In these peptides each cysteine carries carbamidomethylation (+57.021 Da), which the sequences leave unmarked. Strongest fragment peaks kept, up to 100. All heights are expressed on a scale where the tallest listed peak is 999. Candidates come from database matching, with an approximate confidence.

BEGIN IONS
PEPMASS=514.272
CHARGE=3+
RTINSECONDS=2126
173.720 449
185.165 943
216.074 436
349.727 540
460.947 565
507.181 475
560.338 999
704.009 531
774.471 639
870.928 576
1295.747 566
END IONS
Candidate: NNYDIFTLGDIKK, probability 90%
Mods: none; Calculated monoisotopic mass: 1539.7933 Da; Intensity explained: 31%; Bond coverage: 3 of 12; Precursor neutral mass: 1539.794 Da
Ion assignments:
560.338 → y(5)
774.471 → y(7) +TL
507.181 → b(4)

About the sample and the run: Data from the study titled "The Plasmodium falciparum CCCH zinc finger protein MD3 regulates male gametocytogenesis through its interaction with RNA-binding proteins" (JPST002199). Conditions of this sample: organism: Plasmodium falciparum. Protein digestion was performed with trypsin. The experiment used HCD for fragmentation.